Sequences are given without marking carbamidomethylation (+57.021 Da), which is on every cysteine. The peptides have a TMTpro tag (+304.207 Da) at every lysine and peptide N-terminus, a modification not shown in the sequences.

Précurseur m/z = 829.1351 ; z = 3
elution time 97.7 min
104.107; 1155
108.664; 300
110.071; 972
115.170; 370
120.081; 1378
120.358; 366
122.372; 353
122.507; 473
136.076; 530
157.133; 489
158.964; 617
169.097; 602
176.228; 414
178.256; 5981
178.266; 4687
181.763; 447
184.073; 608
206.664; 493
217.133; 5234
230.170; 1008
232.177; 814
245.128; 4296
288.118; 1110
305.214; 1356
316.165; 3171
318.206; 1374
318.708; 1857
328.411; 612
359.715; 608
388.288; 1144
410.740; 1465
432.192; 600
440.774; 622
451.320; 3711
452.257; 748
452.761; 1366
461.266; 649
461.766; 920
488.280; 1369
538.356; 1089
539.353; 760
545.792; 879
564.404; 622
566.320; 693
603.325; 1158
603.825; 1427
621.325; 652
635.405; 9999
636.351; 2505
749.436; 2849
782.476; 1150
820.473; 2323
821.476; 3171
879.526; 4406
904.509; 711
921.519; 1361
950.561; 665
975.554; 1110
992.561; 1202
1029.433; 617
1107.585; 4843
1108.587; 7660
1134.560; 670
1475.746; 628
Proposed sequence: TTELATADPFALAPFPSK
Chance of being right: 0.99
Formula: C103[13C]14H183N21[15N]4O33 | Bonds covered: 12 of 17 | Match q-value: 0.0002 | Measured neutral mass: 2484.383 Da | Residues whose order the peaks leave open: T1-E3, P9-L12
Peak annotations: y_3 (635.405), b_8 (1107.585), y_5 (879.526), y_1 (451.320), internal PFA (316.165), b_4 (749.436), b_3 (636.351), b_5 (820.473), immonium F (120.081), y_3++ (318.206), b_6 (921.519), whole tag (305.214), b_7 (992.561), y_4 (782.476), internal TAD (288.118), y_2 (538.356), y_6 (950.561)

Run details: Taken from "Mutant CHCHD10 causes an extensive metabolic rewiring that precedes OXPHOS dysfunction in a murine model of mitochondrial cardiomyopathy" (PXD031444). The specimen is from Mus musculus. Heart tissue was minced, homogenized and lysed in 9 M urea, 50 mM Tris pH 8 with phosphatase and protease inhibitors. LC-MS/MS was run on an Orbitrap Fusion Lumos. The sample: material: heart. Digestion: trypsin. Spectra were recorded on Orbitrap Fusion Lumos using HCD fragmentation.